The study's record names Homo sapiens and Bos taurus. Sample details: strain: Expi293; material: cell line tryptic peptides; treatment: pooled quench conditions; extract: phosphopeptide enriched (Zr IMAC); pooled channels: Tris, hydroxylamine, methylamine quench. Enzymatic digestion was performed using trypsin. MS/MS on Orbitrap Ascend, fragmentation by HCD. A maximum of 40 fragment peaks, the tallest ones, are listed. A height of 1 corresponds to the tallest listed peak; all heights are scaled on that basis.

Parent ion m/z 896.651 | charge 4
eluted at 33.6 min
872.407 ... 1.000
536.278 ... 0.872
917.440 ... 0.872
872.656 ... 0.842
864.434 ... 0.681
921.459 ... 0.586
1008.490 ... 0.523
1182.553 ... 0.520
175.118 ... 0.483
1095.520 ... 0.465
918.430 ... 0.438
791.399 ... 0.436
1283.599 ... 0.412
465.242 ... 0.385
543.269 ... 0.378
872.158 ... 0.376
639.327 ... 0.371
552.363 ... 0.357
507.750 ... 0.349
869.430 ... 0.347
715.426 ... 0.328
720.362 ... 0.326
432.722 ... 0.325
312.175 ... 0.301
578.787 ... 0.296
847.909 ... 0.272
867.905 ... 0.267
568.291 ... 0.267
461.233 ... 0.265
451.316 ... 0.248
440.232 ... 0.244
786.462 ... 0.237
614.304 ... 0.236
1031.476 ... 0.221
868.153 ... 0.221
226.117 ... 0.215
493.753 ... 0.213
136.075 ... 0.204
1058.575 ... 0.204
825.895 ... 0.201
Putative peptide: (+304.21)-C(+57.02)APSAGS(+79.97)PAAAVGRES(+79.97)PGAAATSSSGPQAQQHR (confident)
Modified residues: a TMTpro tag on the N-terminus, carbamidomethylation on C1, phosphorylation on S7 and phosphorylation on S16
Formula: C133[13C]7H230N46[15N]2O56P2S
Calculated mass: 3582.5997 Da
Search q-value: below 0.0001
Source protein: 7SK snRNA methylphosphate capping enzyme (MEPCE, Q7L2J0)
Location: 54-86
Measured neutral mass: 3582.575 Da
Fragment annotation:
y1: 175.118
y2: 312.175
y3: 440.232
y4: 568.291
y5: 639.327
y7: 864.434
y7^2: 432.722
y8: 921.459
y8^2: 461.233
y9: 1008.490
y10: 1095.520
y11: 1182.553
y12: 1283.599
y17^2: 825.895
b1: 465.242
b2: 536.278
b4: 720.362
b5: 791.399
b7-H3PO4: 917.440
p-H3PO4^4: 872.158
PQ internal: 226.117
p-H3PO4^4 M+1: 872.407
p-H3PO4^4 M+2: 872.656